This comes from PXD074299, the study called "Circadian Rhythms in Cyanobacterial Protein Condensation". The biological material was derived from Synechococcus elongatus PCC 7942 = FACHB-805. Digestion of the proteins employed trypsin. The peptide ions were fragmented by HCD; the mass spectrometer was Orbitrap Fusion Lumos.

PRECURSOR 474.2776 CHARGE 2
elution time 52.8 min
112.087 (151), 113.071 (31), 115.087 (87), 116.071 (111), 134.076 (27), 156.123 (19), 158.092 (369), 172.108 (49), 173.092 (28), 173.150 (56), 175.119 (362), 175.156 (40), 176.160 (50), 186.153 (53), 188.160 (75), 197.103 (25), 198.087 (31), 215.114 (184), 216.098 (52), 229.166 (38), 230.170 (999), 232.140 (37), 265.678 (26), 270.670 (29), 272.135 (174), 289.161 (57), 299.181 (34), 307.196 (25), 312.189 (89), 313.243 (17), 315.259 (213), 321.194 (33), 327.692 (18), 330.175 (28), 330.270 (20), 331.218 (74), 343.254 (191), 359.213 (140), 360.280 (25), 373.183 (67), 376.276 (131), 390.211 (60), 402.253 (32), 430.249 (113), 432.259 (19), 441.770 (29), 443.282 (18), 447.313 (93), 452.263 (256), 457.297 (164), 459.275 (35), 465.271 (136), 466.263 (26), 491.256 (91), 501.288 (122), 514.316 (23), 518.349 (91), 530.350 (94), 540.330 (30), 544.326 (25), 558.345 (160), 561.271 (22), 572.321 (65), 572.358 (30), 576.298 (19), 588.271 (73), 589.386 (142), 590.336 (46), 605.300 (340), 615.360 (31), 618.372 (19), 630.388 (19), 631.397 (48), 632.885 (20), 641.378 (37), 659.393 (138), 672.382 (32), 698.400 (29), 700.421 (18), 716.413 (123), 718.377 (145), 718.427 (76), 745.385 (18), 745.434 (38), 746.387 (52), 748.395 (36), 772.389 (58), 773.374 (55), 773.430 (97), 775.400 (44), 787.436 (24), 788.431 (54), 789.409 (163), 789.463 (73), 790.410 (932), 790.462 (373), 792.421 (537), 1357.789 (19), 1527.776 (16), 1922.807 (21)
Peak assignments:
y1 +R: 175.119
y2 +G: 232.140
y3 +G: 289.161
y4 +T: 390.211
y5 +T: 491.256
y6 +N: 605.300
b1 +(+229.16)-I: 343.254
b2 +N: 457.297
b3 +T: 558.345
b4 +T: 659.393
b5 +G: 716.413
b6 +G: 773.430
y1-NH3: 158.092
y2-NH3: 215.114
y3-NH3: 272.135
y4-NH3: 373.183
y6-NH3: 588.271
b3-H2O: 540.330
b4-H2O: 641.378
b5-H2O: 698.400
a1: 315.259
a3: 530.350
a4: 631.397
a6: 745.434
precursor-H2O++: 465.271
internal-TGG-H2O: 198.087
internal-TGG: 216.098
imm(R-NH3): 112.087
tag ion: 230.170
ID: (+229.16)-INTTGGR, probability 0.99
Modified residues: a TMT 6/10/11-plex tag on the N-terminus; Elemental formula: C36[13C]4H71N12[15N]O13; Monoisotopic mass: 946.5399 Da; Error: +0.8 ppm; Share of listed intensity explained: 46%; From protein: Acetylglutamate kinase (argB, Q6V1L5); Position in protein: 118-124